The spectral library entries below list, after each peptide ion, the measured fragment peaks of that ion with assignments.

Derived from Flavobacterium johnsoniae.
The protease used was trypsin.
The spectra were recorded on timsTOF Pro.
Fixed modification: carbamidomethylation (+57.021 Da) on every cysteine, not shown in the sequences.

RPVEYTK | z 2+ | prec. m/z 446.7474
248.161 6 y2
351.684 4
353.228 13 b3
368.695 4 y6^2+
411.224 7 y3
428.736 4
448.744 7
450.239 7
454.274 6 a4
460.228 8
465.254 15 b4-NH3
478.243 20
482.275 52 b4
522.249 4 y4-H2O
532.280 9
549.312 6
577.300 28
599.340 4
601.314 8
606.338 10
617.337 51 a5
628.317 4 b5-NH3
634.333 12
645.333 55 b5
659.348 7
687.334 4
702.376 13
705.404 5
714.331 4
718.388 45 y6-H2O
728.393 7
729.375 15
736.387 17 y6
746.390 29 b6
749.356 20
763.411 5
764.393 9
767.369 9
873.514 7
892.489 100 precursor
Conf.: 98%

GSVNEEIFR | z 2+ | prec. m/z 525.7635
306.155 2
322.186 10 y2
367.174 2
387.677 2
395.705 3
418.248 4 y3-NH3
435.271 26 y3
444.197 2
451.190 3
453.234 4
455.181 4
459.216 2 a5
487.217 6 b5
501.286 2
516.178 2
546.302 2 y4-H2O
564.315 29 y4
566.321 2
617.264 3
675.351 9 y5-H2O
688.369 2
693.357 43 y5
695.359 6
704.320 2
771.374 2
789.382 4 y6-H2O
790.377 22 y6-NH3
807.399 100 y6
818.366 11
848.389 2
889.446 2 y7-NH3
899.399 3
906.463 15 y7
917.441 7
934.410 4
970.500 3
997.498 3
1031.519 2
1289.542 2
1313.662 4
Conf.: 99%